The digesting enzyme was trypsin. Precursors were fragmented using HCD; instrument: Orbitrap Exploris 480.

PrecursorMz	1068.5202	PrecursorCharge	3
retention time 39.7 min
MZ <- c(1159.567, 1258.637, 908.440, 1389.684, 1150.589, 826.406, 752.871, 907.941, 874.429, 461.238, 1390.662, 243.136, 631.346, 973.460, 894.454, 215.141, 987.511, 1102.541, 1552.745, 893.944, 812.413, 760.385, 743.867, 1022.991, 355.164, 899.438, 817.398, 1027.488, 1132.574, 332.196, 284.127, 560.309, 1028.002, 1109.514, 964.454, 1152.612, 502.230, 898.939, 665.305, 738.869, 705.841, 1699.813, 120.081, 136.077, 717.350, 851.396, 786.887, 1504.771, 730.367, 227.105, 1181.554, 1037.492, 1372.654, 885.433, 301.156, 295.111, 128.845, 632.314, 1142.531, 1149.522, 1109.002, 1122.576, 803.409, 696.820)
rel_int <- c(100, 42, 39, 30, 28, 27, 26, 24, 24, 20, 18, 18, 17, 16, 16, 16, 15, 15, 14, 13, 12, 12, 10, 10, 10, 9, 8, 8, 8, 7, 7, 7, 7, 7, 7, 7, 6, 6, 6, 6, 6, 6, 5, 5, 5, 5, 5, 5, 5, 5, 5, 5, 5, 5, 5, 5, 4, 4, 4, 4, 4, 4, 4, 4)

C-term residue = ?
Lysine (K)

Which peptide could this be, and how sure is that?
EIIDGKHDELPEGAFYMVGDINEAVENAK
Confidence: 99%
Could also be: n/a

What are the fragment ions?
332.196 y3
461.238 y4
560.309 y5
631.346 y6
760.385 y7
874.429 y8
987.511 y9
1102.541 y10
1159.567 y11
1258.637 y12
1389.684 y13
1552.745 y14
1699.813 y15
1027.488 y19(2+)
243.136 b2
908.440 b8
1037.492 b9
1150.589 b10
717.350 b13(2+)
752.871 b14(2+)
826.406 b15(2+)
907.941 b16(2+)
973.460 b17(2+)
1022.991 b18(2+)
1109.002 b20(2+)
1142.531 y11-NH3
1372.654 y13-NH3
1132.574 b10-H2O
743.867 b14-H2O(2+)
817.398 b15-H2O(2+)
898.939 b16-H2O(2+)
899.438 b16-NH3(2+)
964.454 b17-H2O(2+)
215.141 a2
227.105 internal PE
284.127 internal PEG
295.111 internal YM
355.164 internal PEGA
502.230 internal PEGAF
120.081 immonium F
136.077 immonium Y

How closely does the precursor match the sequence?
The m/z calculates to 1068.5116, so the error is +8.1 ppm.

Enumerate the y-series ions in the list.
y3, y4, y5, y6, y7, y8, y9, y10, y11, y12, y13, y14, y15 and y19.

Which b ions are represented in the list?
b2, b8, b9, b10, b13, b14, b15, b16, b17, b18 and b20.

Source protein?
ATP synthase subunit beta (atpD, A0A4P6I4U9, Solidesulfovibrio carbinolicus), residues 440 to 468.